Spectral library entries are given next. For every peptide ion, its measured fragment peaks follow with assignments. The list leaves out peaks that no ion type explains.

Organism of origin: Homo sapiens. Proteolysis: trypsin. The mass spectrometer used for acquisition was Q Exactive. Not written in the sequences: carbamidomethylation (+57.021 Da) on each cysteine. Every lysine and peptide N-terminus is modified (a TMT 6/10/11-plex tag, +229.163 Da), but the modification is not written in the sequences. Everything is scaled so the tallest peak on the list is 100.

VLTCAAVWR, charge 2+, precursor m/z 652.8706
133.043	7	imm(C(cam))
158.093	10	y1-NH3
159.092	38	imm(W)
175.119	55	y1
230.170	100	whole tag
232.075	3	internal CA
301.243	35	a1
303.112	6	internal CAA
329.239	31	b1
333.123	2	internal TCA
344.172	20	y2-NH3
361.199	10	y2
402.182	3	internal CAAV
404.160	7	internal TCAA
442.322	13	b2
446.206	2	internal LTCA
460.266	3	y3
531.302	3	y4
543.368	10	b3
602.341	8	y5
675.406	3	a4
703.399	17	b4
746.438	7	a5
762.377	5	y6
774.440	33	b5
817.483	3	a6
845.477	42	b6
863.421	12	y7
944.538	16	b7
976.502	30	y8
ID confidence: 0.99

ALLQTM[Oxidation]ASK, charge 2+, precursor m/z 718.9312
230.170	100	whole tag
273.212	18	a1
301.209	42	b1
376.278	34	y1
414.291	64	b2
463.306	10	y2
499.378	7	a3
527.376	53	b3
534.347	17	y3
617.383	24	y4-CH4SO
655.432	25	b4
846.488	24	y6-CH4SO
959.573	9	y7-CH4SO
ID confidence: 0.99

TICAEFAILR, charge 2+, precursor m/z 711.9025
120.081	54	imm(F)
158.093	19	y1-NH3
175.119	99	y1
201.087	7	internal AE
230.170	100	whole tag
232.076	5	internal CA
271.177	23	y2-NH3
274.122	5	internal IC
303.223	27	a1
331.218	61	b1
345.160	5	internal ICA
348.156	8	internal AEF
361.118	14	internal CAE
384.260	5	y3-NH3
401.287	9	y3
416.307	9	a2
419.193	6	internal AEFA
444.302	23	b2
472.324	6	y4
508.186	7	internal CAEF
576.339	6	a3
604.333	25	b3
619.393	27	y5
647.377	6	a4
675.370	29	b4
776.417	13	a5
804.413	84	b5
819.472	8	y7
923.484	6	a6
951.482	39	b6
979.501	19	y8
1022.519	34	b7
1092.584	11	y9
ID confidence: 0.99

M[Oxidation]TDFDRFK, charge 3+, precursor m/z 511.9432
120.081	70	imm(F)
230.170	100	whole tag
235.107	7	internal DF-CO
263.103	7	internal DF
376.276	82	y1
414.255	9	b2-CH4SO
460.245	5	b2-H2O
523.343	54	y2
593.279	6	b3
662.419	26	y3-NH3
676.350	12	b4-CH4SO
679.445	61	y3
777.444	12	y4-NH3
791.377	31	b5-CH4SO
941.540	83	y5
1056.568	86	y6
1140.587	9	y7-NH3
1157.614	23	y7
ID confidence: 0.99